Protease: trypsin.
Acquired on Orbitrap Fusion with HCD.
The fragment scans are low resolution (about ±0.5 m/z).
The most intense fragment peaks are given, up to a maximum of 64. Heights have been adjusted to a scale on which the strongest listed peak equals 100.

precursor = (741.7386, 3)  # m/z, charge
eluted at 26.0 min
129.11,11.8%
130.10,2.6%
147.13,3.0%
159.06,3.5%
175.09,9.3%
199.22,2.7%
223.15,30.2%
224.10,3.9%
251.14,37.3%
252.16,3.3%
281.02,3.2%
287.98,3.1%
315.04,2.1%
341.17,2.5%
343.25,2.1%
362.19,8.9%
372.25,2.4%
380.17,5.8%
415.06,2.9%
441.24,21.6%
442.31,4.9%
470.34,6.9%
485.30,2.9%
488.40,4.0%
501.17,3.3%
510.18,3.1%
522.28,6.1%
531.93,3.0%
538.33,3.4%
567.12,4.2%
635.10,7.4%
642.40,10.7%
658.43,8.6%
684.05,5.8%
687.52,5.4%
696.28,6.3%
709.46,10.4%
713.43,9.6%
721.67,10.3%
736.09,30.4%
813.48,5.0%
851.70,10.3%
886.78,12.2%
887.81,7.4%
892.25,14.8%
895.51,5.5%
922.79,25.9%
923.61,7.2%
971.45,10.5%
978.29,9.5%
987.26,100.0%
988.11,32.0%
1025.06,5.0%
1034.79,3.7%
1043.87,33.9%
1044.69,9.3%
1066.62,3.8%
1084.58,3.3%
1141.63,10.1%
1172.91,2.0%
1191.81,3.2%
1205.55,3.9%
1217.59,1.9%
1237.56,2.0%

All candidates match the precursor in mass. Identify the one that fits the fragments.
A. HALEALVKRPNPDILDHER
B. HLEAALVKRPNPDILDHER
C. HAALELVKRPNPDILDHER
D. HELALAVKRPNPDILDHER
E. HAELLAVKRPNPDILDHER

B, HLEAALVKRPNPDILDHER. Looking at matched b and y ions, we get 12 for A, 16 for B, 11 for C, 12 for D and 10 for E.

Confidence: 0.99
Explained peaks:
  175.09 y1
  223.15 a2
  251.14 b2
  362.19 b3-H2O
  380.17 b3
  441.24 y3
  442.31 y3 isotope
  522.28 b5
  538.33 y4-H2O
  658.43 y17^3
  721.67 b13^2
  736.09 precursor-H2O^3
  851.70 y14^2
  886.78 y15^2
  892.25 b16^2
  922.79 y16^2
  978.29 y17-H2O^2
  987.26 y17^2
  1025.06 b18^2
  1043.87 y18^2
  1205.55 y10